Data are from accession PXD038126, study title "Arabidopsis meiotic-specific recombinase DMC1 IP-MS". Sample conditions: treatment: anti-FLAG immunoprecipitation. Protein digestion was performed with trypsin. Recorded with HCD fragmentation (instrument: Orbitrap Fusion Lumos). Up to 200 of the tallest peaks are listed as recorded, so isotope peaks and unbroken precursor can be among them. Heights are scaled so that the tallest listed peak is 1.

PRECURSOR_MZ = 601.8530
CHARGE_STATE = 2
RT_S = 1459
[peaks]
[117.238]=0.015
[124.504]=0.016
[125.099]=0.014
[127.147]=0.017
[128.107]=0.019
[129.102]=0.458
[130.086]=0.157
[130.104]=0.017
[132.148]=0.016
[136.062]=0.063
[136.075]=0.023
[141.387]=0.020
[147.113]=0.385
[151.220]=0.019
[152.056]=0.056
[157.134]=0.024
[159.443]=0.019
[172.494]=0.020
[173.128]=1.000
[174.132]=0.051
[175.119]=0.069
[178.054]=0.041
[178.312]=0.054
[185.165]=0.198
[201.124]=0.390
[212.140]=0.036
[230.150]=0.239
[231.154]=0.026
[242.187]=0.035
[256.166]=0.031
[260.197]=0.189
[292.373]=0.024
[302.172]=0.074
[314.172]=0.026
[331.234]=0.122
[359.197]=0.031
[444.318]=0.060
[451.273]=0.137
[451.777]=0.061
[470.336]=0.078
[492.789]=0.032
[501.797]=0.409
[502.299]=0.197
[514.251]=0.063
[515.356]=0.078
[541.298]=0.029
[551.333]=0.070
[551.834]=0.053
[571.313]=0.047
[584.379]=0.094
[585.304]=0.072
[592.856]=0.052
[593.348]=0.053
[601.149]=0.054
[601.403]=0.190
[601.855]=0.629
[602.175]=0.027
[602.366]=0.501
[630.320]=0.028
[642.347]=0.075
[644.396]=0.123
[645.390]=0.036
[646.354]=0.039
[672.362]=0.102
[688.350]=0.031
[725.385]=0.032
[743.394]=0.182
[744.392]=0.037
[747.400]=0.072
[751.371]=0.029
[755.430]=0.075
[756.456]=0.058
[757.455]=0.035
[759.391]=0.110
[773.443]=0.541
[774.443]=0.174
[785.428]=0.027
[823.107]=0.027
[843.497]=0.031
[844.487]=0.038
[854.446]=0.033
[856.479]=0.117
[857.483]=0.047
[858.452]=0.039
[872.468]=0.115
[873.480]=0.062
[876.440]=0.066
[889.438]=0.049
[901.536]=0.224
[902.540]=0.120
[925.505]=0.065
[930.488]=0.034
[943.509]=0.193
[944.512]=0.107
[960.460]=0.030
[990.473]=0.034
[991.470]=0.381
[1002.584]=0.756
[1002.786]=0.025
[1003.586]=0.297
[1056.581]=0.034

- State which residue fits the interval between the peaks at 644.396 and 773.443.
  They sit 129.047 apart, and that matches glutamate (E) (residue mass 129.043).

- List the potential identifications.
  TVTKEEALAIK 0.99

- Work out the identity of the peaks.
  173.128 (a2+) | 1002.584 (y9+) | 601.855 (parent++) | 773.443 (y7+) | 129.102 (y1-H2O+) | 501.797 (y9++) | 201.124 (b2+) | 147.113 (y1+) | 1003.586 (y9+ isotope) | 230.150 (TK internal) | 901.536 (y8+) | 502.299 (y9++ isotope) | 943.509 (b9+) | 260.197 (y2+) | 774.443 (y7+ isotope) | 130.086 (y1-NH3+) | 451.273 (y8++) | 644.396 (y6+) | 331.234 (y3+) | 902.540 (y8+ isotope) | 872.468 (b8+) | 759.391 (b7+) | 944.512 (b9+ isotope) | 515.356 (y5+) | 755.430 (y7-H2O+) | 302.172 (b3+) | 551.333 (y10++) | 925.505 (b9-H2O+) | 451.777 (y8++ isotope) | 444.318 (y4+) | 551.834 (y10++ isotope) | 593.348 (parent-NH3++) | 592.856 (parent-H2O++) | 174.132 (a2+ isotope) | 212.140 (TK-H2O internal) | 242.187 (y2-H2O+) | 1056.581 (b10+) | 492.789 (y9-H2O++) | 256.166 (ALA internal) | 688.350 (b6+) | 541.298 (b5-H2O+) | 314.172 (EAL internal) | 231.154 (TK internal isotope) | 130.104 (y1-H2O+ isotope)

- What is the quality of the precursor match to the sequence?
  The calculated m/z equals 601.8532; accordingly, the error equals -0.3 ppm.

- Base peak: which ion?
  At m/z 173.128: a2+, corresponding to the first 2 residues (TV), charge 1+, minus CO.